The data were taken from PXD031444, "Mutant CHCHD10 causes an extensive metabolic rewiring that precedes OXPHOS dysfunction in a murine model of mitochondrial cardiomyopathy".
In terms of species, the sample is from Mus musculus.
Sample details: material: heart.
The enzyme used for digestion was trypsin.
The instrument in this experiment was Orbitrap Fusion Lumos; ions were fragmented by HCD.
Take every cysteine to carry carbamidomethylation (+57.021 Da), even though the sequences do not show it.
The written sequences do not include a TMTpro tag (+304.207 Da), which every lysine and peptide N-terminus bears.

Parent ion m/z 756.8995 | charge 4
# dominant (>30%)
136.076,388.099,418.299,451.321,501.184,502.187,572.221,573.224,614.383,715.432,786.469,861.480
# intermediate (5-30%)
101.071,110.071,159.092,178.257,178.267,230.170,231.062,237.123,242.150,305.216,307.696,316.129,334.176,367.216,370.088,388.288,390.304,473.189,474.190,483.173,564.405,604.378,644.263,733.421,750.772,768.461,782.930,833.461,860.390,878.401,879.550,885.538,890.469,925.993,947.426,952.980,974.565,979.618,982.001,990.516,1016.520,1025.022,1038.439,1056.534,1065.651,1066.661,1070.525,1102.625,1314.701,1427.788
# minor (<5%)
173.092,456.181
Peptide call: IWEQIQPDLHTNAECVATYK
P(correct): 0.99
Chemical formula: C123[13C]14H212N30[15N]4O40S
Theoretical neutral mass: 3023.5672 Da
Share of listed intensity explained: 55%
Cleavages seen: 17 of 19
Protein's organism: Mus musculus
Observed mass: 3023.569 Da
Order not shown by the fragments: P7-D8, T11-N12
Peak annotations:
  101.071 Q immonium
  110.071 H immonium
  136.076 Y immonium
  159.092 W immonium
  173.092 int(AT)
  242.150 int(QI)
  305.216 cleaved tag
  307.696 y2++
  316.129 int(WE)
  390.304 a1
  418.299 b1
  451.321 y1
  604.378 b2
  614.383 y2
  715.432 y3
  733.421 b3
  768.461 y4-H2O
  782.930 b10++
  786.469 y4
  861.480 b4
  885.538 y5
  890.469 b12++
  925.993 b13++
  952.980 y14-H2O++
  974.565 b5
  982.001 b14-NH3++
  990.516 b14++
  1070.525 b15++
  1102.625 b6
  1314.701 b8
  1427.788 b9